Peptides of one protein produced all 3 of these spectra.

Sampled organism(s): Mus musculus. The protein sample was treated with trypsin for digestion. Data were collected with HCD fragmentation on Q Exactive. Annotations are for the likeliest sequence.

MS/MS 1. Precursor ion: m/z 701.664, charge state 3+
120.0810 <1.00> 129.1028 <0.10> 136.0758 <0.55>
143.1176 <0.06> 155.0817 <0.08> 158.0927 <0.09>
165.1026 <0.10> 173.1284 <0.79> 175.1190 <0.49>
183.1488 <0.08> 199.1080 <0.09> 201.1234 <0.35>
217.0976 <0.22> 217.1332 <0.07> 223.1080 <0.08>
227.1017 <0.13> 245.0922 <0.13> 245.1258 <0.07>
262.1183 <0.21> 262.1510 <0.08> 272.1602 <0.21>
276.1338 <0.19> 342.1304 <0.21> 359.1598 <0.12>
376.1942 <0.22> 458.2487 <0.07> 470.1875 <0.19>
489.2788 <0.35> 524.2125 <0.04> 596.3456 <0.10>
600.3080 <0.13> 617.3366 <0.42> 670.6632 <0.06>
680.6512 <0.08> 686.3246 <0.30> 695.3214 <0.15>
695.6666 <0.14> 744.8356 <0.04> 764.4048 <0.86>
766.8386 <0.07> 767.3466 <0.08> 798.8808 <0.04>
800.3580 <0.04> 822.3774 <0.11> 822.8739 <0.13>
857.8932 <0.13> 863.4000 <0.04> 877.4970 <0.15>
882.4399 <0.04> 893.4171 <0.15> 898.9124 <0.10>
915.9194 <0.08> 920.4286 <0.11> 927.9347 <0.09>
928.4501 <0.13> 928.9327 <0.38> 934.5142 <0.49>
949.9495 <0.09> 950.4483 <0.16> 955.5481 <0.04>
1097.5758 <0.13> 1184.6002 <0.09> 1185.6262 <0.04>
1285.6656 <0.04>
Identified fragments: 120.0810 F immonium, 136.0758 Y immonium, 158.0927 y1-NH3, 175.1190 y1, 199.1080 internal PE-CO, 227.1017 internal PE, 245.0922 b2-NH3, 245.1258 y2-NH3, 262.1183 b2, 262.1510 y2, 276.1338 internal FQ, 342.1304 internal PED, 376.1942 y3, 470.1875 internal PEDQ, 489.2788 y4, 600.3080 y5-NH3, 617.3366 y5, 695.6666 p-H2O 3+, 764.4048 y6, 877.4970 y7, 934.5142 y8, 1097.5758 y9, 1184.6002 y10, 1285.6656 y11
Top hit: FNPEDQSTSYGIFQINSR
Confidence: confident

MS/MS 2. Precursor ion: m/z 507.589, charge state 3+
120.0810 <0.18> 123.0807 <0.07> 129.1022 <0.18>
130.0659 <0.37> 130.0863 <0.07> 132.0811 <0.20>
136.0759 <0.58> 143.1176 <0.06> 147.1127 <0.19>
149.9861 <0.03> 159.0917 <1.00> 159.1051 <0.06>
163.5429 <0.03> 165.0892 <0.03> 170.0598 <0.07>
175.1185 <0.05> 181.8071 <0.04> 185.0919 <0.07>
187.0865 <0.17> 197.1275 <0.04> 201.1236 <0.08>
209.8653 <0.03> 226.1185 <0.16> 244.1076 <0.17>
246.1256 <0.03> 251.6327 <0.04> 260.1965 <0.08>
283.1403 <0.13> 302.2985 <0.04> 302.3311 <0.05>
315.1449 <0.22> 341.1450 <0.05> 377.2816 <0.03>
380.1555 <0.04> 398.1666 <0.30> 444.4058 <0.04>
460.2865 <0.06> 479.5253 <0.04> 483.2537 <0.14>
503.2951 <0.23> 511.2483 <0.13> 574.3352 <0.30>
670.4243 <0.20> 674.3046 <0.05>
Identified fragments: 129.1022 y1-H2O, 130.0863 y1-NH3, 136.0759 Y immonium, 147.1127 y1, 159.0917 W immonium, 185.0919 a2, 226.1185 internal PQ, 244.1076 internal GW, 260.1965 y2, 283.1403 internal PQG, 315.1449 internal WAG, 341.1450 b3, 380.1555 b4-H2O, 398.1666 b4, 483.2537 a5, 503.2951 y4, 511.2483 b5, 574.3352 y5
Top hit: DPQGIYSWAGWIK
Confidence: confident

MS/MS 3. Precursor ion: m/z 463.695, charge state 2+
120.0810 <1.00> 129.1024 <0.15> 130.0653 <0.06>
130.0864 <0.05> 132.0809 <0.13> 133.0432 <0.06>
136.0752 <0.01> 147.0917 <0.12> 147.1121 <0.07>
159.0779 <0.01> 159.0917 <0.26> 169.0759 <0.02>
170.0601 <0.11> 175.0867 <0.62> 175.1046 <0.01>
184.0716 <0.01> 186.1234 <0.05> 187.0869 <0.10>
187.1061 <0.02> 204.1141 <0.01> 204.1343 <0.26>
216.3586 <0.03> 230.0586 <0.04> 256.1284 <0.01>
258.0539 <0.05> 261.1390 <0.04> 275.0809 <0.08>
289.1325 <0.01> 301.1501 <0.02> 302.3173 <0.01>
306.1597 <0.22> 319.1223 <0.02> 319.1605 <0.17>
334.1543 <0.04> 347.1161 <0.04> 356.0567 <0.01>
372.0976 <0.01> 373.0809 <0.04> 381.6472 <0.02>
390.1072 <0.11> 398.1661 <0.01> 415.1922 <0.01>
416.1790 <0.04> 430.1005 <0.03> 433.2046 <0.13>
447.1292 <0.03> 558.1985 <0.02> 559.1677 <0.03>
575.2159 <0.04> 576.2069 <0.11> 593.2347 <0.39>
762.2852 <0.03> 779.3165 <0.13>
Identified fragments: 120.0810 F immonium, 129.1024 y1-H2O, 130.0864 y1-NH3, 133.0432 C(cam) immonium, 147.1121 y1, 159.0917 W immonium, 186.1234 y2-H2O, 187.1061 y2-NH3, 204.1343 y2, 275.0809 internal C[Carbamidomethyl]N, 301.1501 y3-H2O, 306.1597 a2, 319.1223 internal WC[Carbamidomethyl]-CO, 319.1605 y3, 334.1543 b2, 347.1161 internal WC[Carbamidomethyl], 381.6472 y6-NH3 2+, 390.1072 internal C[Carbamidomethyl]ND, 415.1922 y4-H2O, 416.1790 y4-NH3, 433.2046 y4, 447.1292 internal C[Carbamidomethyl]NDG, 576.2069 y5-NH3, 593.2347 y5, 762.2852 y6-NH3, 779.3165 y6
Top hit: FWC[Carbamidomethyl]NDGK
Confidence: confident

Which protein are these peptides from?
9530003J23Rik protein (Lyz3, Q8BM26).

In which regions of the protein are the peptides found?
FNPEDQSTSYGIFQINSR (66-83), FWCNDGK (84-90), DPQGIYSWAGWIK (123-135).

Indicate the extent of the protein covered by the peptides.
Out of 151 residues, 38; that is 25%.